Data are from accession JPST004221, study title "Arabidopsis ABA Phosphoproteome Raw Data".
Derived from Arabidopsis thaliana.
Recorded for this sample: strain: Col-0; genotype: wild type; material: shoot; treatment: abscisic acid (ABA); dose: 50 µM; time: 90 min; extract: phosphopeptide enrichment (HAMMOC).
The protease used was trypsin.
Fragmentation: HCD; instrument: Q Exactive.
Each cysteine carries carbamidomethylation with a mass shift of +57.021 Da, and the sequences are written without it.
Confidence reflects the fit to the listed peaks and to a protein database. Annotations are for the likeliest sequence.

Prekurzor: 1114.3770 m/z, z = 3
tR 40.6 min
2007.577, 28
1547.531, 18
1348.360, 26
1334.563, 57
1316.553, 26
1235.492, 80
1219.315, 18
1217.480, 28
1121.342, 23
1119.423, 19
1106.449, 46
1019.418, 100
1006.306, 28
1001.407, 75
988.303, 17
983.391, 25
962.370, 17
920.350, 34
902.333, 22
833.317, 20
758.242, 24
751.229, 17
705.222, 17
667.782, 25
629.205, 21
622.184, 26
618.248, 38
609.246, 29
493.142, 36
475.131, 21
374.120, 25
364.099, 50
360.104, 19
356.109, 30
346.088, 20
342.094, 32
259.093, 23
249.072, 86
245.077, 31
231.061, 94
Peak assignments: {"y2": 249.072, "y3": 364.099, "y4": 493.142, "y5": 622.184, "y6": 751.229, "y10": 1219.315, "y11": 1348.360, "y17": 2007.577, "b2": 245.077, "b3": 374.120, "b6": 705.222, "b7": 833.317, "b8": 920.350, "b9": 1019.418, "b10": 1106.449, "b11": 1235.492, "b11^2": 618.248, "b12": 1334.563, "b12^2": 667.782, "b20^2": 1119.423, "y2-H2O": 231.061, "y3-H2O": 346.088, "y4-H2O": 475.131, "y9-H3PO4": 1006.306, "y10-H3PO4": 1121.342, "b3-H2O": 356.109, "b8-H2O": 902.333, "b9-H2O": 1001.407, "b11-H2O": 1217.480, "b11-H2O^2": 609.246, "b12-H2O": 1316.553, "internal-EE": 259.093, "internal-DED-H2O": 342.094, "internal-DED": 360.104}
Best match: EDEESDKSVSEVNDEDDAEDGS[+79.9663]EEEEDDD (confidence 99%)
Modified residues: phosphorylation on S22
Elemental formula: C123H182N31O76P
Mass error: +0.7 ppm